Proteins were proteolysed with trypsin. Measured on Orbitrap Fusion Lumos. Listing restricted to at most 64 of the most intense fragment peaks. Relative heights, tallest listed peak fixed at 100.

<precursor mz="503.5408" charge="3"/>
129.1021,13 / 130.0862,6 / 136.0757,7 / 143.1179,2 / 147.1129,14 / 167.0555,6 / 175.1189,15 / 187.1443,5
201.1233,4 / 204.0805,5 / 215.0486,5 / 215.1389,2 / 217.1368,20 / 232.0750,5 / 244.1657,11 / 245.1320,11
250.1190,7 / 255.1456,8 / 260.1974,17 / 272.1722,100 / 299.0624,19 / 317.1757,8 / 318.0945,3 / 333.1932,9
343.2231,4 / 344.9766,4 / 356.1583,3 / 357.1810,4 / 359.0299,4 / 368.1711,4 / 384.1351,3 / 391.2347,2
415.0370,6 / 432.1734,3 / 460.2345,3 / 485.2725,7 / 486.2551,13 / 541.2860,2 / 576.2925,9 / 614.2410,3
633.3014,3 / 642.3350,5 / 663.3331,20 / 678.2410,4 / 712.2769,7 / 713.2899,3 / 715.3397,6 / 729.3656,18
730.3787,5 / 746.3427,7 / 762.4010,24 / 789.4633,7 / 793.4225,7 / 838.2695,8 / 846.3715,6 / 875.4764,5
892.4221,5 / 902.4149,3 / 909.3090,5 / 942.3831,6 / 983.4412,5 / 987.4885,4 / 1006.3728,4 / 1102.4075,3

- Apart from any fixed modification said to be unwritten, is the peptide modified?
  Yes, the peptide bears carbamidomethylation on C2 and oxidation on M4.

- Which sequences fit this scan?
  AC(+57.02)FM(+15.99)HMDVNDPR (prob. 0.98)

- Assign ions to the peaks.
  175.1189 [y1] | 272.1722 [y2] | 715.3397 [y6] | 846.3715 [y7] | 983.4412 [y8] | 232.0750 [b2] | 909.3090 [b7] | 255.1456 [y2-NH3] | 204.0805 [a2] | 384.1351 [int. HMD] | 432.1734 [int. FM(+15.99)H]

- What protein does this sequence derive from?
  15-hydroxyprostaglandin dehydrogenase (g.22184, A0A1B6EI92, Cuerna arida), residues 39 to 50; number of other genes with the same peptide: 1.

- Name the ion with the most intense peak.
  The peak at m/z 272.1722 is y2: the last 2 residues (PR), charge 1+.

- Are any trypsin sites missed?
  Missed sites: 0.